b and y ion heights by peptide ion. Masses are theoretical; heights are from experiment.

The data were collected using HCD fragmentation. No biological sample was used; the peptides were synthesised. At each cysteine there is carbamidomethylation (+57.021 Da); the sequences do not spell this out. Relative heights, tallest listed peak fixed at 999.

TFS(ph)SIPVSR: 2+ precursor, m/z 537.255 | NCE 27
175.119	30	y1
229.640	30	y4++
249.123	220	b2
262.151	40	y2
361.219	20	y3
416.122	40	b3
458.272	999	y4
486.731	40	y8++
503.154	10	b4
571.356	80	y5
616.238	10	b5
658.388	150	y6
825.387	380	y7

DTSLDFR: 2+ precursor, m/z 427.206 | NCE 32
175.119	100	y1
217.082	90	b2
322.187	999	y2
437.214	290	y3
550.298	150	y4
637.330	579	y5

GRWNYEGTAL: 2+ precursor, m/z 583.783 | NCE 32
132.102	839	y1
203.139	949	y2
214.130	120	b2
304.187	50	y3
339.161	70	b5++
361.208	20	y4
400.209	60	b3
403.683	80	b6++
432.193	40	b7++
482.717	100	b8++
514.252	340	b4
518.236	30	b9++
677.315	609	b5
806.358	999	b6
863.379	719	b7
964.427	979	b8
1035.464	629	b9

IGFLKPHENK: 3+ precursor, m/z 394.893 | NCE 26
147.113	80	y1
171.113	60	b2
261.156	100	y2
312.659	20	y5++
318.181	50	b3
376.706	60	y6++
390.198	30	y3
433.248	80	y7++
506.782	160	y8++
527.257	60	y4
535.293	999	y9++
624.310	450	y5
752.405	130	y6
865.489	70	y7

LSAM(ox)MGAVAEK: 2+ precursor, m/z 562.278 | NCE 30
147.113	180	y1
201.123	310	b2
272.160	100	b3
276.155	120	y2
347.193	320	y3
419.196	150	b4
426.701	350	y8++
446.261	140	y4
462.220	340	y9++
505.736	150	y10++
517.298	90	y5
550.236	30	b5
574.320	729	y6
678.295	30	b7
705.360	999	y7
852.395	460	y8
923.432	539	y9
1010.465	529	y10

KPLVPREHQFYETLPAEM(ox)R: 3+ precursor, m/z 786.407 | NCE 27
175.119	180	y1
226.155	240	b2
310.147	120	y5++
322.154	180	y2
339.239	90	b3
438.307	360	b4
543.314	260	b9++
616.849	280	b10++
619.287	909	y5
698.380	250	b11++
732.371	180	y6
762.902	370	b12++
813.425	200	b13++
833.419	220	y7
869.967	350	b14++
957.563	100	b8
960.457	709	y15++
962.461	170	y8
1009.991	210	y16++
1018.534	90	b17++
1066.533	370	y17++
1115.060	999	y18++
1125.525	140	y9
1272.593	60	y10

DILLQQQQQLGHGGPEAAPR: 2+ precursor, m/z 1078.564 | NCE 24
272.172	666	y2
342.202	333	b3
754.384	999	y8
851.424	333	y16++
891.443	333	y9
907.966	333	y17++
948.465	999	y10
1021.051	333	y19++
1061.549	666	y11
1402.744	333	b12

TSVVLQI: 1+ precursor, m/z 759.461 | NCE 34
189.087	100	b2
260.160	420	y2
288.155	879	b3
373.245	310	y3
387.224	999	b4
472.313	230	y4
500.308	320	b5
628.366	130	b6

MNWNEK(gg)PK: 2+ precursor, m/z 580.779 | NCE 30
147.113	200	y1
244.166	639	y2
246.091	689	b2
432.170	100	b3
486.303	320	y3
515.259	140	y7++
615.346	240	y4
729.389	829	y5
915.468	999	y6
1029.511	340	y7

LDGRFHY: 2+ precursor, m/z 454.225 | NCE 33
182.081	220	y1
229.118	60	b2
319.140	140	y2
340.169	410	y5++
363.688	170	b6++
397.683	110	y6++
442.241	140	b4
466.208	40	y3
589.309	80	b5
622.310	10	y4
679.331	460	y5
726.368	220	b6
794.358	999	y6